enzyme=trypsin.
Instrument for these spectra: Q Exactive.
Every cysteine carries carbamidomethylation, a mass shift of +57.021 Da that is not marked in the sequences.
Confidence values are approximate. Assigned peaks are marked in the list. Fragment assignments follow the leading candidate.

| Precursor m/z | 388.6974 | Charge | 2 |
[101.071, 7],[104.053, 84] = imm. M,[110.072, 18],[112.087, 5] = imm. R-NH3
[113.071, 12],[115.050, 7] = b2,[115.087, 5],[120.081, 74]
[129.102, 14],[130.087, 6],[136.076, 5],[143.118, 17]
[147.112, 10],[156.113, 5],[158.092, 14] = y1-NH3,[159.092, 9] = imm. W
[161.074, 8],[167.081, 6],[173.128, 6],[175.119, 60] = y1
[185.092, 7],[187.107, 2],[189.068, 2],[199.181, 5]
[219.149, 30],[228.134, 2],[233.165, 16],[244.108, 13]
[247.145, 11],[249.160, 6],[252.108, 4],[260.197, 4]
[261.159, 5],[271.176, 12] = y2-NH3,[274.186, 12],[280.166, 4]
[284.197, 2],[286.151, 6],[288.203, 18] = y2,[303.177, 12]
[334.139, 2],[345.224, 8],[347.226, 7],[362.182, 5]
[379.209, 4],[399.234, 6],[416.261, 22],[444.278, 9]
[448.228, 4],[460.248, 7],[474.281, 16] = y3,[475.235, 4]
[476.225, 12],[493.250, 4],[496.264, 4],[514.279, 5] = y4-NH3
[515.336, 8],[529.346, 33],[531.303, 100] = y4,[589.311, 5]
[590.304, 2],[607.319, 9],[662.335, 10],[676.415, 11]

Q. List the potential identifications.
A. GGMGWLR [0.99]

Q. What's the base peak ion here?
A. You are looking at y4 at m/z 531.303, which corresponds to the last 4 residues (GWLR), charge 1+.